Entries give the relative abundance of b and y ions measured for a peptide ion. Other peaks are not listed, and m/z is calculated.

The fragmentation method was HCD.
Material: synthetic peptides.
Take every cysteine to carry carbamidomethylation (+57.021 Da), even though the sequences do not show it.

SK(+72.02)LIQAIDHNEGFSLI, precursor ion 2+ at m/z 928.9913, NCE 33
132.102 / 2.7 "y1",
245.186 / 9.0 "y2",
288.155 / 100.0 "b2",
332.218 / 1.9 "y3",
401.239 / 89.8 "b3",
514.324 / 12.0 "b4",
642.382 / 3.0 "b5",
689.852 / 4.3 "b12^2",
713.419 / 7.3 "b6",
916.452 / 6.2 "y8",
1031.479 / 2.8 "y9",
1078.589 / 3.7 "b9",
1144.563 / 3.1 "y10",
1192.632 / 3.5 "b10",
1215.600 / 5.0 "y11",
1321.675 / 6.4 "b11",
1378.696 / 14.0 "b12",
1456.743 / 6.7 "y13",
1525.765 / 6.4 "b13",
1569.827 / 3.2 "y14"

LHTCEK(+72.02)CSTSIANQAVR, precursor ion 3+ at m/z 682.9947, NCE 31
175.119 / 37.6 "y1",
251.150 / 20.6 "b2",
274.187 / 9.1 "y2",
294.167 / 1.2 "y5^2",
329.685 / 0.8 "y6^2",
345.224 / 16.6 "y3",
352.198 / 7.0 "b3",
473.283 / 17.2 "y4",
480.267 / 2.0 "y9^2",
501.213 / 0.9 "b7^2",
523.783 / 1.2 "y10^2",
587.326 / 37.5 "y5",
603.798 / 0.7 "y11^2",
658.363 / 100.0 "y6",
771.447 / 18.8 "y7",
787.851 / 0.3 "b13^2",
848.393 / 0.4 "y14^2",
858.479 / 59.4 "y8",
959.527 / 22.2 "y9",
967.446 / 5.3 "y16^2",
1046.559 / 16.7 "y10",
1088.450 / 0.8 "b8",
1189.498 / 2.2 "b9",
1460.651 / 0.9 "b12",
1574.694 / 0.7 "b13"

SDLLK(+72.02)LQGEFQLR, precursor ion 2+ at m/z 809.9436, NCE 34
175.119 / 19.1 "y1",
203.066 / 6.2 "b2",
288.203 / 8.8 "y2",
316.150 / 50.5 "b3",
416.262 / 5.7 "y3",
429.234 / 13.8 "b4",
563.330 / 14.8 "y4",
629.350 / 11.4 "b5",
692.373 / 5.7 "y5",
749.394 / 51.2 "y6",
877.453 / 61.7 "y7",
990.537 / 100.0 "y8",
1190.653 / 55.8 "y9",
1303.737 / 12.8 "y10"

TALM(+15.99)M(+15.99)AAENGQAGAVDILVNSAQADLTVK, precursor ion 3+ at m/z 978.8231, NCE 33
147.113 / 23.7 "y1",
173.092 / 12.7 "b2",
246.181 / 12.5 "y2",
286.176 / 22.7 "b3",
347.229 / 21.7 "y3",
433.212 / 6.4 "b4",
460.313 / 26.1 "y4",
575.340 / 16.4 "y5",
646.377 / 23.0 "y6",
774.436 / 18.9 "y7",
845.473 / 33.9 "y8",
932.505 / 33.5 "y9",
1046.548 / 100.0 "y10",
1142.593 / 5.0 "y23^2",
1145.616 / 79.3 "y11",
1258.700 / 52.0 "y12",
1486.811 / 16.8 "y14"

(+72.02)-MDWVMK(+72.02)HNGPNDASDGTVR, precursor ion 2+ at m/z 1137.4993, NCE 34
175.119 / 40.0 "y1",
432.257 / 100.0 "y4",
547.283 / 8.6 "y5",
634.315 / 15.4 "y6",
670.303 / 14.1 "y13^2",
670.792 / 13.8 "b10^2",
705.353 / 52.1 "y7",
770.361 / 16.7 "y14^2",
820.380 / 9.2 "y8",
1031.475 / 27.5 "y10",
1088.497 / 51.1 "y11",
1202.540 / 47.6 "y12",
1339.599 / 36.7 "y13",
1340.576 / 28.1 "b10",
1539.715 / 7.8 "y14"

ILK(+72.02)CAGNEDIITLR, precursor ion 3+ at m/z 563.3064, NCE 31
175.119 / 29.9 "y1",
227.175 / 18.6 "b2",
251.671 / 1.8 "y4^2",
288.203 / 12.9 "y2",
308.213 / 1.4 "y5^2",
358.194 / 1.1 "b6^2",
365.727 / 0.3 "y6^2",
389.251 / 68.0 "y3",
427.292 / 18.9 "b3",
479.737 / 4.5 "b8^2",
487.269 / 1.1 "y8^2",
502.335 / 100.0 "y4",
551.299 / 0.9 "y10^2",
615.419 / 35.1 "y5",
715.381 / 7.2 "b6",
730.446 / 29.7 "y6",
757.400 / 0.5 "b13^2",
829.424 / 0.7 "b7",
859.488 / 7.8 "y7",
973.531 / 1.8 "y8",
1030.553 / 0.5 "y9",
1101.590 / 0.4 "y10"